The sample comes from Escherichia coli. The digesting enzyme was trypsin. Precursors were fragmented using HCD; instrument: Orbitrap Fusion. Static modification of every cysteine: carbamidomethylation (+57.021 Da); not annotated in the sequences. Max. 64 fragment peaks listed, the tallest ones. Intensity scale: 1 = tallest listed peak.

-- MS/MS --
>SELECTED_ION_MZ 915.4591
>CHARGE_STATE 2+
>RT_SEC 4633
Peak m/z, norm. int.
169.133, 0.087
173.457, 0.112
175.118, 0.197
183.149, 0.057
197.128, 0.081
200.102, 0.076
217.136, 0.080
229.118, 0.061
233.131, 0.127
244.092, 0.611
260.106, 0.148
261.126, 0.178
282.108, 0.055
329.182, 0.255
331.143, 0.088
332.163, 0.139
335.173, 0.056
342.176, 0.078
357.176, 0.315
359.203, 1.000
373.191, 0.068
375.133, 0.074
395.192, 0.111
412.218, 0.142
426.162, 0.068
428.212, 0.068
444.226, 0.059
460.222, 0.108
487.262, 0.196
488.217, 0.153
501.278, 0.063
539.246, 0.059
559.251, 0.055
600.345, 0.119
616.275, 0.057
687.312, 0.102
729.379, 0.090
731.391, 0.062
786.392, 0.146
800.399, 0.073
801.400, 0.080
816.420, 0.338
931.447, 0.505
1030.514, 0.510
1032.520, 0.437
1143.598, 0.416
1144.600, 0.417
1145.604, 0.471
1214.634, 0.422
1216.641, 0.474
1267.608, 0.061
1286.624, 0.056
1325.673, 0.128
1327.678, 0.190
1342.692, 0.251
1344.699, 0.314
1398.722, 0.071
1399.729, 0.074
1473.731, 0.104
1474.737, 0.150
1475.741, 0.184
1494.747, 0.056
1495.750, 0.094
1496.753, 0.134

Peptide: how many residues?
The peptide is 17 residues long.

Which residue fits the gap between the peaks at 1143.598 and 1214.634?
Subtraction gives 71.036, which matches the residue mass of alanine (A) (71.037).

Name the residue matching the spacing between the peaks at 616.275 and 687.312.
Gap: 71.037 | Match: alanine (A) | Residue mass: 71.037

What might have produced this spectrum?
GADLMQALVDSELQPSR
Conf.: 0.99

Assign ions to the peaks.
{"y1": 175.118, "internal QA": 200.102, "internal DL": 229.118, "b3": 244.092, "internal MQ": 260.106, "a4": 329.182, "internal MQA": 331.143, "y3-NH3": 342.176, "b4": 357.176, "y3": 359.203, "internal LMQ": 373.191, "internal LMQA": 444.226, "a5": 460.222, "y4": 487.262, "b5": 488.217, "y5": 600.345, "b6": 616.275, "b7": 687.312, "b8": 800.399, "y7": 816.420, "y8": 931.447, "y9": 1030.514, "y10": 1143.598, "y10+i": 1144.600, "y10+2i": 1145.604, "y11": 1214.634, "y12-NH3": 1325.673, "y12": 1342.692, "y13": 1473.731, "y13+i": 1474.737, "y13+2i": 1475.741}

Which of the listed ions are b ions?
b3, b4, b5, b6, b7 and b8.

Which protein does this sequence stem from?
Tyrosine--tRNA ligase (tyrS, P0AGK0), residues 356 to 372.

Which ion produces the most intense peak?
That peak, m/z 359.203, is y3: the last 3 residues (PSR), charge 1+.

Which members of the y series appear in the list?
y1, y3, y4, y5, y7, y8, y9, y10, y11, y12 and y13.